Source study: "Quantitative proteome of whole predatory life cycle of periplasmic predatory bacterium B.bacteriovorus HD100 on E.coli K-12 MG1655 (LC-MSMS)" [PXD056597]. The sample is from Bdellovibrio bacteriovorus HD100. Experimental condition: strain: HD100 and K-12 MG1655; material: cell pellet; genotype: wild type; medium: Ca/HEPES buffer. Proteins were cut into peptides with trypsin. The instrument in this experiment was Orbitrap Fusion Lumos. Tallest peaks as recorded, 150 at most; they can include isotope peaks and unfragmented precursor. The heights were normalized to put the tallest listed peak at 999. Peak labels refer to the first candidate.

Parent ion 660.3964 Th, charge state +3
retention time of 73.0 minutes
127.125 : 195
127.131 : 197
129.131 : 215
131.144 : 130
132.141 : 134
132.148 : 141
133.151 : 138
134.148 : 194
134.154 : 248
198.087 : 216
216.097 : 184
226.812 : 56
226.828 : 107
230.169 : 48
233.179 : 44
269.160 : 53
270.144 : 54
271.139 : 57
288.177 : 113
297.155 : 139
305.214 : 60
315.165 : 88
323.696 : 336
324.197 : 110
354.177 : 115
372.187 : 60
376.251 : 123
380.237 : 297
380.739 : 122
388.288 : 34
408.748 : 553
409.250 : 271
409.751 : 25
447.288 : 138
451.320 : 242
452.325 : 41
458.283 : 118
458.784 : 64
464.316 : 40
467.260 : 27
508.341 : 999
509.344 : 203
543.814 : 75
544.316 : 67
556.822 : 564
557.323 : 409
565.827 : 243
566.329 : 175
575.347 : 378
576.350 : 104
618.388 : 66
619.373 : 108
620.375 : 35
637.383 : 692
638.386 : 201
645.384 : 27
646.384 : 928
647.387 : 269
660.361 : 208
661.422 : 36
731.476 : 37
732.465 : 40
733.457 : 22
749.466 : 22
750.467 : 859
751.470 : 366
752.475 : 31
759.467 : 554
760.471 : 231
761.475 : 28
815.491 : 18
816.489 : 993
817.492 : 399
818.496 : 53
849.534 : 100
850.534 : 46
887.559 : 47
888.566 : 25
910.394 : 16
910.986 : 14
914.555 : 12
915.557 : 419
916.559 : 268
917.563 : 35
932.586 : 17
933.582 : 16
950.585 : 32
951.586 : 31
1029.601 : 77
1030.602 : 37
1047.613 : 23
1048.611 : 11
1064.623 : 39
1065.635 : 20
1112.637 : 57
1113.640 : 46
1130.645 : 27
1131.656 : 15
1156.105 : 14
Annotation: y1 +K(tmtpro) (451.320); y2 +G (508.341); y3 +E (637.383); y4 +L (750.467); y5 +V (849.534); y6 +T (950.585); y7 +N (1064.623); b1 +(tmtpro)-A (376.251); b2 +A (447.288); b3 +Q (575.347); b4 +A (646.384); b5 +L (759.467); b6 +G (816.489); b7 +V (915.557); b8 +N (1029.601); b9 +T (1130.645); y3-H2O (619.373); b9-H2O (1112.637); a4 (618.388); a5 (731.476); a7 (887.559); int(NT-H2O) (198.087); int(NT) (216.097); int(AQA) (271.139); int(VNT-H2O) (297.155); int(VNT) (315.165); int(GVNT) (372.187); cleaved tag (305.214); tag reporter (127.125); tag reporter (127.131); tag reporter (129.131); tag reporter (131.144); tag reporter (132.141); tag reporter (132.148); tag reporter (133.151); tag reporter (134.148); tag reporter (134.154); y1 iso1 (452.325); y2 iso1 (509.344); b3 iso1 (576.350); y3-H2O iso1 (620.375); y3 iso1 (638.386); b4 iso1 (647.387); y4 iso1 (751.470); y4 iso2 (752.475); b5 iso1 (760.471); b5 iso2 (761.475); b6 iso1 (817.492); b6 iso2 (818.496); y5 iso1 (850.534); a7 iso1 (888.566); b7 iso1 (916.559); b7 iso2 (917.563); y6 iso1 (951.586); b8 iso1 (1030.602); y7 iso1 (1065.635); b9-H2O iso1 (1113.640); b9 iso1 (1131.656)
Sequence: (tmtpro)-AAQALGVNTVLEGK(tmtpro)
Confidence: 0.99
Mods: a TMTpro tag on the N-terminus and a TMTpro tag on K14
Elemental formula: C75[13C]14H153N19[15N]4O26
Calculated mass: 1978.1708 Da
Precursor mass error: -1.7 ppm
Bonds covered: 13 of 13
Source protein: Flagellar assembly protein T C-terminal domain-containing protein (Bd2076, Q6MLD6)
Residues: 112-125
Measured neutral mass: 1978.167 Da
Order not shown by the fragments: none